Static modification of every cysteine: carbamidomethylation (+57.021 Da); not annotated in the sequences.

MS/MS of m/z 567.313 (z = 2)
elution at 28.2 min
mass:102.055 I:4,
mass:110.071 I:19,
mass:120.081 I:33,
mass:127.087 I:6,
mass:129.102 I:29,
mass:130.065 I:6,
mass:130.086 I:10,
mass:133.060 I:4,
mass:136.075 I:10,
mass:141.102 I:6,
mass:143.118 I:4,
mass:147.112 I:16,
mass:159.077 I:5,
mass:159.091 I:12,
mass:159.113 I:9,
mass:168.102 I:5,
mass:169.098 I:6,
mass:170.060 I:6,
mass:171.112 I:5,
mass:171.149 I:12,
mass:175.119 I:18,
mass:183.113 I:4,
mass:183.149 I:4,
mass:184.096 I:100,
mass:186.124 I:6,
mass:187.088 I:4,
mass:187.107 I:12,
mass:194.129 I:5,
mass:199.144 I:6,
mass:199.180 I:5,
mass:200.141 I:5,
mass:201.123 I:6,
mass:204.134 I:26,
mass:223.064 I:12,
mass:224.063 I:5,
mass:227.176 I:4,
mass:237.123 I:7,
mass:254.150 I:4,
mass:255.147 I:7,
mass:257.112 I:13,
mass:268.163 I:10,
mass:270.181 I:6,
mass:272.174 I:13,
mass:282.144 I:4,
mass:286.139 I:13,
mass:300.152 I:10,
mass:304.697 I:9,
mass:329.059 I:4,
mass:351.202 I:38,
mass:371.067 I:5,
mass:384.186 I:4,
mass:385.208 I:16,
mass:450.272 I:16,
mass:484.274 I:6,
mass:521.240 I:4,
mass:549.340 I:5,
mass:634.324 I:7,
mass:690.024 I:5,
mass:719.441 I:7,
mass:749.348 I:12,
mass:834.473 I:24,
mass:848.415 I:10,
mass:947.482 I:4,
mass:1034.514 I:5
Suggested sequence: AK[Succinyl]DGLVVFGK
Certainty: very strong, 99%
Elemental formula: C52H84N12O16 | Calculated mass: 1132.6128 Da | Share of listed intensity explained: 39% | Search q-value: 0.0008 | Species: Mus musculus
Assigned peaks:
Imm-F	120.081
y1-H2O	129.102
y1-NH3	130.086
y1	147.112
y2-H2O	186.124
y2-NH3	187.107
y2	204.134
int GLV	270.181
b2-H2O	282.144
int DGL	286.139
b2	300.152
y3	351.202
int DGLV	385.208
y4	450.272
y5	549.340
y7	719.441
y8	834.473

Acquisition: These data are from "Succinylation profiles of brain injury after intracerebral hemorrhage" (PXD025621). The sample was taken from Mus musculus. Proteins were proteolysed with trypsin. Tandem mass spectra were obtained on Q Exactive HF by means of HCD fragmentation.